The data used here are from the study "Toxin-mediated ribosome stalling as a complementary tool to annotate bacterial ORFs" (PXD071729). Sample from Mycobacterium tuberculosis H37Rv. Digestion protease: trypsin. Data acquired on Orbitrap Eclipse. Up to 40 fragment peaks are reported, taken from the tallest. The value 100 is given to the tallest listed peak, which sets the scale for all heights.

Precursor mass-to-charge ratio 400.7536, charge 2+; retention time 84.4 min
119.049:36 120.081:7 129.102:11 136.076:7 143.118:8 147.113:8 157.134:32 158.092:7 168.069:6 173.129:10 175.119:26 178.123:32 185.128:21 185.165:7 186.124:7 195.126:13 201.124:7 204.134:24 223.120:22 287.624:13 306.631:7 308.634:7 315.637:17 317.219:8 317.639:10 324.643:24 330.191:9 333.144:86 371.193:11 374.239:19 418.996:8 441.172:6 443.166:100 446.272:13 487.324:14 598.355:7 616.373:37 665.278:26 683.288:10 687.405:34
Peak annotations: 175.119 is y1 +R; 446.272 is y4 +TGL; 616.373 is y6 +AV; 185.128 is b2 +LA; 158.092 is y1-17; 157.134 is a2
Shortlist:
1. LAAVTGLR [98%]
PTMs: none
Formula: C35H65N11O10
Error: +1.3 ppm
Explained intensity: 18%
Bond coverage: 3 of 7
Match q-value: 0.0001
Protein: p-hydroxybenzoic acid--AMP ligase FadD22 (fadD22, P9WQ61)
Probable second peptide in the scan: IAELGIGK/2 at m/z 400.75, with 147.113 is y1; 204.134 is y2; 317.219 is y3; 374.239 is y4; 487.324 is y5; 687.405 is y7